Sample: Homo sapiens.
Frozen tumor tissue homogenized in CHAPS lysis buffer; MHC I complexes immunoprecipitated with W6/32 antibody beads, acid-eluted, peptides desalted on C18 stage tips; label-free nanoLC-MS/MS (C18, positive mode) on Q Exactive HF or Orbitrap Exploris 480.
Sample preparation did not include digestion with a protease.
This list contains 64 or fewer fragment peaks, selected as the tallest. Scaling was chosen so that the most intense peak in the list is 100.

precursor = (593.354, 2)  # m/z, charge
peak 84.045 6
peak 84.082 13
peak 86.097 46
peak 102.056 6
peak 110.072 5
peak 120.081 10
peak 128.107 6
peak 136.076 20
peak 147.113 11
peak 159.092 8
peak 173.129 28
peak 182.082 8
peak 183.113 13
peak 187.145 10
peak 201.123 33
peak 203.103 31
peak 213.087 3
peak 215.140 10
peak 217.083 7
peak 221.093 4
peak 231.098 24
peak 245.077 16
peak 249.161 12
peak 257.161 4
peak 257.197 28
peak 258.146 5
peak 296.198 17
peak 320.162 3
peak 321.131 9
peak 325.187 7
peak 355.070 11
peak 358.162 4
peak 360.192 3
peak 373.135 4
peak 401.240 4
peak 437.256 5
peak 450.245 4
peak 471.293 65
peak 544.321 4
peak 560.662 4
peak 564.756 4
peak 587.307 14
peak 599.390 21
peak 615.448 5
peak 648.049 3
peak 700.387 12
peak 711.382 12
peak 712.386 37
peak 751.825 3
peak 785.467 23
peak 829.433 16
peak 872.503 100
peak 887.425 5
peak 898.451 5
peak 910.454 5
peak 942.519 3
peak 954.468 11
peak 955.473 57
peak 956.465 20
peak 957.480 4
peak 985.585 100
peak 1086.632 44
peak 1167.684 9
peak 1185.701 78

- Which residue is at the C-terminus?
  K (lysine).

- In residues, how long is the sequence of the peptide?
  10 amino acid residues.

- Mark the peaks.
    147.11 y1
  471.29 y4
  599.39 y5
  785.47 y6
  872.50 y7
  985.59 y8
  1086.63 y9
  201.12 b2
  401.24 b4
  257.16 y2-H2O
  258.15 y2-NH3
  183.11 b2-H2O
  296.20 b3-H2O
  173.13 a2
  1185.70 precursor
  187.15 int TL-CO
  215.14 int TL
  325.19 int PVQ
  84.05 Q-NH3 immonium
  84.08 K-NH3 immonium
  86.10 L/I immonium
  159.09 W immonium

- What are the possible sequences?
  - VTLSWKPVQK (prob. 0.99)
Likely interfering peptide: DELELHQRF (2+, m/z 593.80): b2 245.08, b3 358.16, y3 450.25, y4 587.31, y5 700.39, y6 829.43, y7 942.52